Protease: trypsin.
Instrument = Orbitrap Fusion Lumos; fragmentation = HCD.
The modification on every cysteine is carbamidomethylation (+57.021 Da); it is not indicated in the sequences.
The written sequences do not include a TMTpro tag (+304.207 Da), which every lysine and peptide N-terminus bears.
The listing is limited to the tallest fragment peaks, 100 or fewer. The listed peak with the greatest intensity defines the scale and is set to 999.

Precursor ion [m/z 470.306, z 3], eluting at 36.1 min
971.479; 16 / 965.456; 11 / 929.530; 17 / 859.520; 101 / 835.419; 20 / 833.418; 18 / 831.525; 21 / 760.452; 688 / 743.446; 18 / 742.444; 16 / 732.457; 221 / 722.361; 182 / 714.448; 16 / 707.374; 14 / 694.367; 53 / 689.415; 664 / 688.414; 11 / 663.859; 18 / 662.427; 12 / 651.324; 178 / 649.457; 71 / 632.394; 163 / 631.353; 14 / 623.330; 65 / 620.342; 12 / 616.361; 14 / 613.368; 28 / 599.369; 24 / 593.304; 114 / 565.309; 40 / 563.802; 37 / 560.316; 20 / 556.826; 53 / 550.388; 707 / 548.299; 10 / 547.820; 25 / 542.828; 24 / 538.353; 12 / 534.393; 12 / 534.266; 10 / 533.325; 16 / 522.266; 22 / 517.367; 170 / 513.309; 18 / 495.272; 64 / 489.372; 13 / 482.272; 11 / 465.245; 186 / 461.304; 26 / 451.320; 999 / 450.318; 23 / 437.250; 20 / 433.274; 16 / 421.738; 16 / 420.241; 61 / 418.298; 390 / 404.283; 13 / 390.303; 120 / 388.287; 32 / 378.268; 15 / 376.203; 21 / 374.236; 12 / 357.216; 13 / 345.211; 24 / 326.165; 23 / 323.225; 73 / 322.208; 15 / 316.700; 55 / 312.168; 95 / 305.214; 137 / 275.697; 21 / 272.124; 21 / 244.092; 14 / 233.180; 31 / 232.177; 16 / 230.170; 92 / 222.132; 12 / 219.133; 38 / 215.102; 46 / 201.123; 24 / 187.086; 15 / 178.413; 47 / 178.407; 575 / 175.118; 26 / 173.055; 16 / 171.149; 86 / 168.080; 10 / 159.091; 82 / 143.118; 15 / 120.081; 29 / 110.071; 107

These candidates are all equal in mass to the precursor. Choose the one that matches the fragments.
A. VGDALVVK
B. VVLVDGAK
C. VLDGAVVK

Option C: VLDGAVVK.

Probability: 0.99
Peaks accounted for: {"internal DG": 173.06, "internal DGA": 244.09, "y2(2+)": 275.70, "whole tag": 305.21, "b1": 404.28, "y1": 451.32, "a2": 489.37, "b2": 517.37, "y2": 550.39, "b3": 632.39, "y3": 649.46, "b4": 689.42, "a5": 732.46, "b5-H2O": 742.44, "b5": 760.45, "a6": 831.53, "b6": 859.52}